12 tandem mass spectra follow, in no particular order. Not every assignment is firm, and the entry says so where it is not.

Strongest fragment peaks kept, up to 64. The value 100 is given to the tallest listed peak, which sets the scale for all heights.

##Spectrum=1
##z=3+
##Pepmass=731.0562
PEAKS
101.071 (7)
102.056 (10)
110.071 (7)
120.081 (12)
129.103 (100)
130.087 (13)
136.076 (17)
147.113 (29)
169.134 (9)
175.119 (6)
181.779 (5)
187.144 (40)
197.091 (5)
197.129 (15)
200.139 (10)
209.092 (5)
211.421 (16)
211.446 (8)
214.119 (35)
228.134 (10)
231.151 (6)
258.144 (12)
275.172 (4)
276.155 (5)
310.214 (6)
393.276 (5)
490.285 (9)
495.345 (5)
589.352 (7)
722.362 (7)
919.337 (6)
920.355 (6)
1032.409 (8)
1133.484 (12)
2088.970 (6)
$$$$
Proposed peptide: no confident match

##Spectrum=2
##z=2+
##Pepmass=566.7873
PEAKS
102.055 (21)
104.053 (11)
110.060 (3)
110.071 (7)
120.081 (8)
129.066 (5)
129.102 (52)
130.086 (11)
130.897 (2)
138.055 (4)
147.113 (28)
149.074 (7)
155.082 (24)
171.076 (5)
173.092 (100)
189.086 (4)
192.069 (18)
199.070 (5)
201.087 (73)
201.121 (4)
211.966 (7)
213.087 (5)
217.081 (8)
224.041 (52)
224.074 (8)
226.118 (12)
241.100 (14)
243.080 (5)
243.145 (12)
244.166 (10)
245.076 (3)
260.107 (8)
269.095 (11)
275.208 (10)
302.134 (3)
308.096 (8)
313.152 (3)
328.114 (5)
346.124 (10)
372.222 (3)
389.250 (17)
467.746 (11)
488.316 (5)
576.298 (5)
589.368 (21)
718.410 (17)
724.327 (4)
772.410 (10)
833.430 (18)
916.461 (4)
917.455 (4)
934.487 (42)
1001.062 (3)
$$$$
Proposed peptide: not identified

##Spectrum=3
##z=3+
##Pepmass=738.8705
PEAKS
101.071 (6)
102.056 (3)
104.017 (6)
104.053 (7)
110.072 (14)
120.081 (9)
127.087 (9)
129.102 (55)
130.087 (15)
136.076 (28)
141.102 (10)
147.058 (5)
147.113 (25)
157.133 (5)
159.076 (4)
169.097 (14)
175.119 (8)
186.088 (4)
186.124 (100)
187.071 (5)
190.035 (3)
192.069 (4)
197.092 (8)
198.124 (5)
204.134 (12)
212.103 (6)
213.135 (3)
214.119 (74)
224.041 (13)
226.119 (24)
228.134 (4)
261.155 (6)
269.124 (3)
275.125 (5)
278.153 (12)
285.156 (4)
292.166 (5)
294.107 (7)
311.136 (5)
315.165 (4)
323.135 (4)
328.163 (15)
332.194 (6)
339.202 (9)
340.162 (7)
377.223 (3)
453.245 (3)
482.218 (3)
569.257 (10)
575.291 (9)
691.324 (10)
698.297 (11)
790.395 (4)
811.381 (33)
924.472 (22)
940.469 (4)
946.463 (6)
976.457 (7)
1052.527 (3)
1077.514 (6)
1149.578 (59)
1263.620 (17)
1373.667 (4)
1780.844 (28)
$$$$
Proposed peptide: unknown

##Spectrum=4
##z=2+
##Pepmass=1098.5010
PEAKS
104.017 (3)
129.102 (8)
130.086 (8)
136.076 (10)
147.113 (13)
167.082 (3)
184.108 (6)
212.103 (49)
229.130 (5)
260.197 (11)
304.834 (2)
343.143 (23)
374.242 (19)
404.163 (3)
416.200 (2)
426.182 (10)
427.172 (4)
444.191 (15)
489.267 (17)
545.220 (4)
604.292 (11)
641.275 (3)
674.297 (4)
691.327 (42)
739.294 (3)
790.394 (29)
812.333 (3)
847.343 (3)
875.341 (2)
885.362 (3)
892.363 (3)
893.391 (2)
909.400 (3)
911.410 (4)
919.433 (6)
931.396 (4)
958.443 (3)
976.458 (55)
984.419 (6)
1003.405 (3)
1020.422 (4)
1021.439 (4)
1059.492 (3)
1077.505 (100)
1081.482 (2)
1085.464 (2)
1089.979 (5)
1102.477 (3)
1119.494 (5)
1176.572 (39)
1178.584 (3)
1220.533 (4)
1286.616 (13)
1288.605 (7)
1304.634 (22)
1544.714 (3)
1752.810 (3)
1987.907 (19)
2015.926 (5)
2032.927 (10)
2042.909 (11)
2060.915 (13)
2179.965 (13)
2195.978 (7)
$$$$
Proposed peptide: unassigned

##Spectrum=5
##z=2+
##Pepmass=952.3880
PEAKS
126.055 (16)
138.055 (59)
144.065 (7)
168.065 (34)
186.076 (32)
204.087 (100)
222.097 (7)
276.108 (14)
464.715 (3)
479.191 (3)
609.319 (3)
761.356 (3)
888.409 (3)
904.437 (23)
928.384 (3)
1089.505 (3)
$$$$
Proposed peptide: no confident match

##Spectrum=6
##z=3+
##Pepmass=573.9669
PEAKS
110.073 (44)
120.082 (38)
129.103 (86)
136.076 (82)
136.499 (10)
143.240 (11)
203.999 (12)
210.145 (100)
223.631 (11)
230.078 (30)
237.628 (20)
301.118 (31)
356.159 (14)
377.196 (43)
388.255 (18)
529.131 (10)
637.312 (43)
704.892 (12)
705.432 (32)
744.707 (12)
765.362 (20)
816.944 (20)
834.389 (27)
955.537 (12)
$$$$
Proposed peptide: RGYPYQSYFAVLQK (very likely, 90%)
Labelled peaks: y3 at 388.255, y6 at 705.432, y8 at 955.537, b3 at 377.196, b4^2 at 237.628, b5 at 637.312, b6 at 765.362, y1-18 at 129.103, b7-18 at 834.389, immonium F at 120.082, immonium Y at 136.076

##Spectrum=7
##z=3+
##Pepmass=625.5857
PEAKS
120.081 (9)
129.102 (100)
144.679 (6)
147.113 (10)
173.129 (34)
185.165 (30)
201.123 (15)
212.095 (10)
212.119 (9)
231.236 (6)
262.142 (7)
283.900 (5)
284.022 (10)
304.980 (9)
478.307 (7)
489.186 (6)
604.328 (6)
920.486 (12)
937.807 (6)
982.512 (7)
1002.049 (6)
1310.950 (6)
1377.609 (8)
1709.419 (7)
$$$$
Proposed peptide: no reliable match

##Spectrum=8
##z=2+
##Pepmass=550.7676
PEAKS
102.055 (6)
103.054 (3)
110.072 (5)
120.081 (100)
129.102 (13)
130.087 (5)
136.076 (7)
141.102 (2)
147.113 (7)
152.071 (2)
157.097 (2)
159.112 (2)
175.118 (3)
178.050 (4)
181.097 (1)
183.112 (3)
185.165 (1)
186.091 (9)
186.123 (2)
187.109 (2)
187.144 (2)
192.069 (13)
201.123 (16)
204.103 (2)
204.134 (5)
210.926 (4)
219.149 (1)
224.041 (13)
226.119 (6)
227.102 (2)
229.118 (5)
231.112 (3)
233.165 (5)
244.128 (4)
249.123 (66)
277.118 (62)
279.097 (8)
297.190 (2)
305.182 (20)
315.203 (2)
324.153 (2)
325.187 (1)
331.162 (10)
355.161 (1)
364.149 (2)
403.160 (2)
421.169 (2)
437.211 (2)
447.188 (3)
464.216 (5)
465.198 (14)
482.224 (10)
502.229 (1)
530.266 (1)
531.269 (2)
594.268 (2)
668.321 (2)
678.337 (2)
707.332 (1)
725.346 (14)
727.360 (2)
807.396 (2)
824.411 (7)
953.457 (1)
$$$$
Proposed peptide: no confident match

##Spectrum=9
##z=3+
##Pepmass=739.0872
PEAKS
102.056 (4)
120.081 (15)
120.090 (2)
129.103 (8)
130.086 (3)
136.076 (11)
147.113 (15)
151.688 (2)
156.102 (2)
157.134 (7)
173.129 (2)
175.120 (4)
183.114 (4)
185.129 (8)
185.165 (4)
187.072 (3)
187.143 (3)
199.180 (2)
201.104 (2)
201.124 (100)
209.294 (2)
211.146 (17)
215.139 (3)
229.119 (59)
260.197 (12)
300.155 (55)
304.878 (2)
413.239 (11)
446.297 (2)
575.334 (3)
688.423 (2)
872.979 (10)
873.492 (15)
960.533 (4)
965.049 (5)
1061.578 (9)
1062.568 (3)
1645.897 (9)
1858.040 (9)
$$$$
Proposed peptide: no confident match

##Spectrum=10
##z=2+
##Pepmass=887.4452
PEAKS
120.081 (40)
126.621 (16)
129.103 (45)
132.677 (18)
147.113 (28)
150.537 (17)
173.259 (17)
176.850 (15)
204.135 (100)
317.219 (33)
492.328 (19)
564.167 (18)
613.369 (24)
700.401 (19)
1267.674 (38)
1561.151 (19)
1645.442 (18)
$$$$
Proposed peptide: FGDSVTTDHISPAGAIGK as its M+1 isotope (very likely, 90%)
Labelled peaks: y1 at 147.113, y2 at 204.135, y3 at 317.219, y7 at 613.369, y8 at 700.401, y13 at 1267.674, y1-18 at 129.103, immonium F at 120.081

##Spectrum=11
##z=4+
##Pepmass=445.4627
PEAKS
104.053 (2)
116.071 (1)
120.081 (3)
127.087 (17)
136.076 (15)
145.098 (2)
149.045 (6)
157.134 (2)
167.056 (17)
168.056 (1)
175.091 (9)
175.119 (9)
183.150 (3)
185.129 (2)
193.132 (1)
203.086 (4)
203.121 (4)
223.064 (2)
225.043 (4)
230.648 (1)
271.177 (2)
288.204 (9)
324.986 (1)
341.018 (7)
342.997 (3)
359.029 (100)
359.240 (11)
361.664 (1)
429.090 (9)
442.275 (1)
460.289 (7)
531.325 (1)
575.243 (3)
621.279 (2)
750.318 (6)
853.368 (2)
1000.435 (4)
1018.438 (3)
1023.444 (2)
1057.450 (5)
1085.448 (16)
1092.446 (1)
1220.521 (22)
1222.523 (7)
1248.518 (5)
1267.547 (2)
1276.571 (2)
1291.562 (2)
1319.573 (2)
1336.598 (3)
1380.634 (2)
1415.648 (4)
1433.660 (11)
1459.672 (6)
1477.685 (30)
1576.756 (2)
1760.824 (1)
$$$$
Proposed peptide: no confident match

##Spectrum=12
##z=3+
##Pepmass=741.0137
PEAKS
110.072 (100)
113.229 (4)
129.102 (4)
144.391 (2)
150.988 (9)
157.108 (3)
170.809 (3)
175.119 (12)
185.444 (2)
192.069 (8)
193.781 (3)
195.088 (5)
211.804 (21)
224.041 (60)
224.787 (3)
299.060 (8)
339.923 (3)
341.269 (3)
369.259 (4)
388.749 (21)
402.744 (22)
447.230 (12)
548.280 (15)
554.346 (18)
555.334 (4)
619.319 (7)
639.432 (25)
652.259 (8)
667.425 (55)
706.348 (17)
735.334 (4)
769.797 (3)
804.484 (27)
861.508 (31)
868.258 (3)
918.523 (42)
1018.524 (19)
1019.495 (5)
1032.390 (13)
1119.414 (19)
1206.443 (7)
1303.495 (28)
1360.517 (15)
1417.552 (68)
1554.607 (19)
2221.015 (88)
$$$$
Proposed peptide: unknown

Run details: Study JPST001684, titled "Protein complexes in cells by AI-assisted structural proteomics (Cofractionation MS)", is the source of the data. The origin of the sample is Bacillus subtilis subsp. subtilis str. 168. The study maps protein–protein interactions in Bacillus subtilis by combining in-cell crosslinking MS, co-fractionation MS and AlphaFold-Multimer structure prediction. In this co-fractionation dataset, lysates of cells crosslinked in vivo with DSSO and of untreated cells (three replicates each) were separated by size exclusion chromatography and fractions analysed by label-free LC-MS/MS to compare co-elution profiles. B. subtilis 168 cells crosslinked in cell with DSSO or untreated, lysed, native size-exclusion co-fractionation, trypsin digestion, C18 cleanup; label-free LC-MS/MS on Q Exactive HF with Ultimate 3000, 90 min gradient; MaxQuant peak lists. Digest: trypsin.